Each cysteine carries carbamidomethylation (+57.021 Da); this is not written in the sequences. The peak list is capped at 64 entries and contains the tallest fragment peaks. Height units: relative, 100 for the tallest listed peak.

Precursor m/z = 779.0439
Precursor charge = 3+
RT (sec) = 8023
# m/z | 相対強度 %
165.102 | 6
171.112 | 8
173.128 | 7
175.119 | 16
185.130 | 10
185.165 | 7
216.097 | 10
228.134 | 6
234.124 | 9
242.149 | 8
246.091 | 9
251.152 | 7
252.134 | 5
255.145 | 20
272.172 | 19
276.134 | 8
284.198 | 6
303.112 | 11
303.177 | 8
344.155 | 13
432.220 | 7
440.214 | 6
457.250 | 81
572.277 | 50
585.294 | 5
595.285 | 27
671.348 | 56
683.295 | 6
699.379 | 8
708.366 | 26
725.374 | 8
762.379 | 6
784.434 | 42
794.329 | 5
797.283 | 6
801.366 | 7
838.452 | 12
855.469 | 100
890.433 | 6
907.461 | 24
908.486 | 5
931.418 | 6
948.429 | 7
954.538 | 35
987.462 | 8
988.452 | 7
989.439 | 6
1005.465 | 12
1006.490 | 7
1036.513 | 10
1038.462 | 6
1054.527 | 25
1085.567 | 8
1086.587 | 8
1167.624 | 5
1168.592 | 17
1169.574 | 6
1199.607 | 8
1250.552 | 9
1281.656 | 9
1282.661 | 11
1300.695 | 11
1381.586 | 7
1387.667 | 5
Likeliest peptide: NTQLQDTFGMNMVALVDGQPR (very high)
Formula: C98H159N29O33S2 | Intensity explained: 66% | Cleavages seen: 16 of 20 | Source protein: DNA gyrase subunit A (gyrA, Q1LQH7) | Organism: Cupriavidus metallidurans | Measured neutral mass: 2334.110 Da
Assignments:
171.11: int VA
175.12: y1
185.13: int AL
216.10: b2
242.15: int QL
246.09: int MN
255.15: y2-NH3
272.17: y2
284.20: int VAL
303.11: int GMN
344.16: b3
440.21: b4-NH3
457.25: y4
572.28: y5
585.29: b5
671.35: y6
683.30: b6-NH3
784.43: y7
801.37: b7
838.45: y8-NH3
855.47: y8
931.42: b8-NH3
948.43: b8
954.54: y9
987.46: b9-H2O
988.45: b9-NH3
1005.47: b9
1085.57: y10
1199.61: y11
1250.55: b11
1381.59: b12
1387.67: y13
Probably co-isolated: AGFQAIHLSEINFQALYEQR/3 at m/z 779.07, with b3 276.13, y2 303.18, y3 432.22, y4 595.29, y5 708.37, b7 725.37, y7 907.46, b10 1054.53, b12 1281.66

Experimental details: The sample was sourced from Cupriavidus metallidurans CH34. Recorded for this sample: medium: Tris-buffered mineral salt medium with sodium gluconate. Digest: trypsin. Instrument: Orbitrap Exploris 480; fragmentation: HCD.